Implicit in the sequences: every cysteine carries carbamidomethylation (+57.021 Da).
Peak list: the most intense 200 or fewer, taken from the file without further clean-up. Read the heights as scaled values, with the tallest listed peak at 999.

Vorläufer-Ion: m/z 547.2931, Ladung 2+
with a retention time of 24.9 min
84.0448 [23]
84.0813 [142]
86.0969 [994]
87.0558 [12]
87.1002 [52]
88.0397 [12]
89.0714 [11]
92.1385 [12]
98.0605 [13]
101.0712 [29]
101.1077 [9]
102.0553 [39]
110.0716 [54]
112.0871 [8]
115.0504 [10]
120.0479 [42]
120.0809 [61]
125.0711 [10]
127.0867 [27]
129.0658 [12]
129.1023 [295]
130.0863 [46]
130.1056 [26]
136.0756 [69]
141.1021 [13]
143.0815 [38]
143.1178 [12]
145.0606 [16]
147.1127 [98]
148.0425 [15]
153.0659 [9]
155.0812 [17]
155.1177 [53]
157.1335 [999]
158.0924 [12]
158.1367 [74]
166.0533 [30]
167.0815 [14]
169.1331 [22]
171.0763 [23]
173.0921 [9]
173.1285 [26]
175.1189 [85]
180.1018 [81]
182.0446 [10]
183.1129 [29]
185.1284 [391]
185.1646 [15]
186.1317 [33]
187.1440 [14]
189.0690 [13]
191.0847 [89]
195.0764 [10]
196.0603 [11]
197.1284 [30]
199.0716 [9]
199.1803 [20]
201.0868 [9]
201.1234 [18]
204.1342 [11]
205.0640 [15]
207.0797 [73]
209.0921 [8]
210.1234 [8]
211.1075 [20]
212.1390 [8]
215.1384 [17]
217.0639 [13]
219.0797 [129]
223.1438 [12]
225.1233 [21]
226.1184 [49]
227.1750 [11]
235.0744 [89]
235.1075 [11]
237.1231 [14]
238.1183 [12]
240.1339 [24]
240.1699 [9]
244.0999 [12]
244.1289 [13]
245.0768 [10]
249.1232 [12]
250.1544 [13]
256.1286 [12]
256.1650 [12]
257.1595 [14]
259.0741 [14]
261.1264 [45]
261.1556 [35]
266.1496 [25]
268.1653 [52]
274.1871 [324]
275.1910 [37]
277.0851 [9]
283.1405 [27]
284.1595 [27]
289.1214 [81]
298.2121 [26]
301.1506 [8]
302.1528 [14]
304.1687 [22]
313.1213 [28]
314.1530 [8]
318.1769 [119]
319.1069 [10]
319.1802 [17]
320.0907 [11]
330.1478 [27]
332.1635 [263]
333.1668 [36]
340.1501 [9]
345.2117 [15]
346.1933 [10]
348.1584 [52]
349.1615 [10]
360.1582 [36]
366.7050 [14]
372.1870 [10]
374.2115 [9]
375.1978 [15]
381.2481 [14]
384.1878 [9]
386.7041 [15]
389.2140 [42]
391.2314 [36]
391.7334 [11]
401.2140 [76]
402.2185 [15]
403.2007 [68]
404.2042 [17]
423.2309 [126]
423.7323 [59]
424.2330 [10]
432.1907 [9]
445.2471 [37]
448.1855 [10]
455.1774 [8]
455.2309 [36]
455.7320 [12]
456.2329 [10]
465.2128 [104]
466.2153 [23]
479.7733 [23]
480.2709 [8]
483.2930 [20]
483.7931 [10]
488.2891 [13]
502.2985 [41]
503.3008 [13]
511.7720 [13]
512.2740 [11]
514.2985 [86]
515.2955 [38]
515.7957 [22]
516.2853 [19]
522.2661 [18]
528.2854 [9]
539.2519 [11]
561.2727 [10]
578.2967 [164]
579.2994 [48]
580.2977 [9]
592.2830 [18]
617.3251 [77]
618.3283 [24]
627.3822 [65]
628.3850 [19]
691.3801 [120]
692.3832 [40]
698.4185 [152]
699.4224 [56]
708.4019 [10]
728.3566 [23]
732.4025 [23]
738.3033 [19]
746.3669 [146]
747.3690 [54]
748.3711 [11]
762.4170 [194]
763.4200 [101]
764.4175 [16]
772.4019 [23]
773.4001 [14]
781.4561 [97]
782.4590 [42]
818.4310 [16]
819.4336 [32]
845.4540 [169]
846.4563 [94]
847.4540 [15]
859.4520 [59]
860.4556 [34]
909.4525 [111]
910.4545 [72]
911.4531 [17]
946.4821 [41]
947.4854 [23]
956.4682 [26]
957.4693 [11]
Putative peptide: AIM(ox)ALLM(ox)GNK
Conf.: 0.99
Modifications: oxidation on M3 and oxidation on M7
Formula: C46H84N12O14S2
Calculated mass: 1092.5671 Da
Error: +4.1 ppm
Bonds covered: 9 of 9
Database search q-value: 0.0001
Taxon: Acetivibrio thermocellus
Precursor neutral mass: 1092.572 Da
Order not fixed by the main ion series: none
Labelled peaks:
- 84.0813: imm(K-17)
- 86.0969: imm(L/I)
- 87.0558: imm(N)
- 87.1002: imm(L/I) M+1
- 101.1077: imm(K)
- 129.1023: y1-18
- 130.0863: y1-17
- 130.1056: y1-18 M+1
- 147.1127: y1
- 157.1335: a2
- 158.1367: a2 M+1
- 185.1284: b2
- 186.1317: b2 M+1
- 191.0847: int(M(ox)A-28)
- 199.1803: int(LL-28)
- 205.0640: int(M(ox)G)
- 219.0797: int(M(ox)A)
- 227.1750: int(LL)
- 244.1289: y2-17
- 261.1264: int(IM(ox))
- 261.1556: y2
- 268.1653: b3-64
- 298.2121: int(ALL)
- 301.1506: y3-17
- 304.1687: a3
- 314.1530: b3-18
- 318.1769: y3
- 319.1069: int(M(ox)GN)
- 319.1802: y3 M+1
- 332.1635: b3
- 333.1668: b3 M+1
- 346.1933: y6^2
- 374.2115: int(LLM(ox))
- 401.2140: y4-64
- 402.2185: y4-64 M+1
- 403.2007: b4
- 404.2042: b4 M+1
- 423.2309: y8-64^2
- 423.7323: y8-64^2 M+1
- 424.2330: y8-64^2 M+2
- 432.1907: int(LM(ox)GN)
- 445.2471: int(IM(ox)AL)
- 448.1855: y4-17
- 455.2309: y8^2
- 455.7320: y8^2 M+1
- 456.2329: y8^2 M+2
- 465.2128: y4
- 466.2153: y4 M+1
- 479.7733: y9-64^2
- 480.2709: y9-64^2 M+1
- 488.2891: a5
- 511.7720: y9^2
- 512.2740: y9^2 M+1
- 514.2985: y5-64
- 516.2853: b5
- 561.2727: y5-17
- 578.2967: y5
- 579.2994: y5 M+1
- 580.2977: y5 M+2
- 627.3822: y6-64
- 628.3850: y6-64 M+1
- 691.3801: y6
- 692.3832: y6 M+1
- 698.4185: y7-64
- 699.4224: y7-64 M+1
- 762.4170: y7
- 763.4200: y7 M+1
- 764.4175: y7 M+2
- 845.4540: y8-64
- 846.4563: y8-64 M+1
- 847.4540: y8-64 M+2
- 909.4525: y8
- 910.4545: y8 M+1
- 911.4531: y8 M+2

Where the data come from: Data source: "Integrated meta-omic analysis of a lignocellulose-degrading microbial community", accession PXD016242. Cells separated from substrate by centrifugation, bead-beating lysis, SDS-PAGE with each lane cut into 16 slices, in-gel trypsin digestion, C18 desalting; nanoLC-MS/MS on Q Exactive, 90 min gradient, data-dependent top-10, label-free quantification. Proteins were cut into peptides with trypsin. Instrument and fragmentation method: Q Exactive, HCD.